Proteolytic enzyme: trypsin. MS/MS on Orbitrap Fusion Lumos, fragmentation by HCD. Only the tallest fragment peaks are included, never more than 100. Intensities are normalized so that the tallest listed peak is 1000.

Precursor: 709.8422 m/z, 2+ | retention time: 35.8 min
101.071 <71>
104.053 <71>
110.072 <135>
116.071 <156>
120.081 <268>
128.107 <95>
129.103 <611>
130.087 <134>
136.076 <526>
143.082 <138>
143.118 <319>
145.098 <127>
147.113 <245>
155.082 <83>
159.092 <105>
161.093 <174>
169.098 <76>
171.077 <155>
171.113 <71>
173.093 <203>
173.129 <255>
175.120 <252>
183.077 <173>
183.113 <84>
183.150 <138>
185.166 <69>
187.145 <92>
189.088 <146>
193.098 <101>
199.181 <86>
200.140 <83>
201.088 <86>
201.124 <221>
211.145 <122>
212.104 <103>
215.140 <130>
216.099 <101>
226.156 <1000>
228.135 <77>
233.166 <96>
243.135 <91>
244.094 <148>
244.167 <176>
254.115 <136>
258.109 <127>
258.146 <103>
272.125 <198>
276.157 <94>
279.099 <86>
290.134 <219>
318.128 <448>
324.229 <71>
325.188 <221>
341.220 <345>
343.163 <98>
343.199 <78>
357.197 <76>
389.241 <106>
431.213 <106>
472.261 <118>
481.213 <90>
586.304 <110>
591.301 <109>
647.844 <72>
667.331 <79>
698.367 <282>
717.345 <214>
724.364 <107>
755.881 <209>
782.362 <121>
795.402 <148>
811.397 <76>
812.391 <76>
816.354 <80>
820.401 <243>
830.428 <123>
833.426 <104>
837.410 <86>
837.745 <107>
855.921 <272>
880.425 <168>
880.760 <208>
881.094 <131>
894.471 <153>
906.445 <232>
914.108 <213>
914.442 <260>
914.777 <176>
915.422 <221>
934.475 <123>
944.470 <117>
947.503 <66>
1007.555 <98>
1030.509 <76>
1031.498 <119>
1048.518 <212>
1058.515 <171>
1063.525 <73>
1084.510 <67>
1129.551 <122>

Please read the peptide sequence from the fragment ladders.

In neutral form, the 2+ precursor at m/z 709.8422 has a mass of 1417.670 Da.

y series, read from the C-terminus, starting from water plus a proton (19.018):
y1 116.071: +97.053 = P
y2 244.167: +128.096 = K
y3 341.220: +97.053 = P
y4 472.261: +131.041 = M
y5 586.304: +114.043 = N
y6 717.345: +131.041 = M
y7 830.428: +113.083 = L/I
y8 944.470: +114.042 = N
y9 1058.515: +114.045 = N
y10 1129.551: +71.036 = A
Difference between MH+ and the last y ion: 289.13 = an unassigned stretch

b ions in order from the N-terminus, measured from a proton (1.007):
b2 189.088: +188.081 = perhaps G + M, or S + T (order unknown)
b3 290.134: +101.046 = T

From these steps alone: [188.081 Da]TANNLMNMPKP. L = Leu or Ile.

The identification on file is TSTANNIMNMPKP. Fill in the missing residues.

- TS: calculated 188.080, observed 188.081
The peptide's calculated mass is 1417.669 Da.

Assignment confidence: 0.99
Labelled peaks:
ion	m/z
y1	116.071
y2	244.167
y3	341.220
y4	472.261
y5	586.304
y6	717.345
y7	830.428
y8	944.470
y9	1058.515
y10	1129.551
b2	189.088
b3	290.134
y2-H2O	226.156
b2-H2O	171.077
b3-H2O	272.125
b4-H2O	343.163
b8-NH3	816.354
a2	161.093
Imm-M	104.053